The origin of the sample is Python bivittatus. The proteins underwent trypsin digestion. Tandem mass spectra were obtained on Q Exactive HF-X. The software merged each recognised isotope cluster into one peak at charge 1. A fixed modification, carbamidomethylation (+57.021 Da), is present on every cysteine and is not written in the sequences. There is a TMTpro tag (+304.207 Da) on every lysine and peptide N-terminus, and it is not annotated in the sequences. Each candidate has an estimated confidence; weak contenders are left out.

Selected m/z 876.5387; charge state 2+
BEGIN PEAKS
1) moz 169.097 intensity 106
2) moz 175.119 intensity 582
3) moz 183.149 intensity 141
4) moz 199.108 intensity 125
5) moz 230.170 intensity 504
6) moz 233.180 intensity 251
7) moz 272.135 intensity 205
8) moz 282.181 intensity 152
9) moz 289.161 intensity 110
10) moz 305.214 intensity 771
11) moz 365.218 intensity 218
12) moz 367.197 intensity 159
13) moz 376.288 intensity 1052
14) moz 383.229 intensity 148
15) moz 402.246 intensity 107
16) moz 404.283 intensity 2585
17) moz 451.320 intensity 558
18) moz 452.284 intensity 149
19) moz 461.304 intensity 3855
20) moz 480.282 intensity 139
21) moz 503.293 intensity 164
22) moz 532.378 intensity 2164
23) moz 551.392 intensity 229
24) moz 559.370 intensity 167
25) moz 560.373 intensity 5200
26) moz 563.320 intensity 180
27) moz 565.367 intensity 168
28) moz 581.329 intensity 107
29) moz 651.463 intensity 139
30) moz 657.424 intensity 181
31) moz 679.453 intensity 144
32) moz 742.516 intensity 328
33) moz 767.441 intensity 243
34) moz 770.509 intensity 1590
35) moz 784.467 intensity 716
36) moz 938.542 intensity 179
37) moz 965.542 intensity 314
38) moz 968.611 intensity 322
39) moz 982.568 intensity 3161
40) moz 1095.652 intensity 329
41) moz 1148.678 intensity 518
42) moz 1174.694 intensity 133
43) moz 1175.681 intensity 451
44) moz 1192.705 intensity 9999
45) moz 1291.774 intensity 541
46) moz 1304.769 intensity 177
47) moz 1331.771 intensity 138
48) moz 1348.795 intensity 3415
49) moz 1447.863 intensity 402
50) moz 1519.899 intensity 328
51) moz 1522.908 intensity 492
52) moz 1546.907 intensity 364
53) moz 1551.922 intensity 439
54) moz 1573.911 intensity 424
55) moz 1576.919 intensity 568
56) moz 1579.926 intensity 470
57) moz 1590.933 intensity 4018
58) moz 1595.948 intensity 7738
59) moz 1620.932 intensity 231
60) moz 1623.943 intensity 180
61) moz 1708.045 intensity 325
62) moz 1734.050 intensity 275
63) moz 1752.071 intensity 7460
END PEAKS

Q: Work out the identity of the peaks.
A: 175.119 y1; 289.161 y2; 402.246 y3; 503.293 y4; 784.467 y7; 982.568 y9; 1095.652 y10; 1192.705 y11; 1291.774 y12; 1348.795 y13; 404.283 b1; 461.304 b2; 560.373 b3; 657.424 b4; 770.509 b5; 968.611 b7; 272.135 y2-NH3; 767.441 y7-NH3; 965.542 y9-NH3; 1174.694 y11-H2O; 1175.681 y11-NH3; 1331.771 y13-NH3; 376.288 a1; 532.378 a3; 742.516 a5; 1752.071 prec; 169.097 int(PA); 199.108 int(PT); 282.181 int(PAL); 367.197 int(PTPA); 383.229 int(TPAL); 480.282 int(PTPAL); 581.329 int(PTPALT); 305.214 whole tag

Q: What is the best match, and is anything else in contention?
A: VGVPIPTPALTINR, probability 99%

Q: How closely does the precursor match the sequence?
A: The theoretical m/z is 876.5388, which gives an error of -0.1 ppm.

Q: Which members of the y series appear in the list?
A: y1, y2, y3, y4, y7, y9, y10, y11, y12 and y13.

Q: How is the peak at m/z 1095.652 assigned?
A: Peak at m/z 1095.652, assigned y10: the last 10 residues (IPTPALTINR), charge 1+.

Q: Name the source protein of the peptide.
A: 3-ketoacyl-CoA thiolase, mitochondrial (ACAA2, A0A9F2QY39), residues 77 to 90.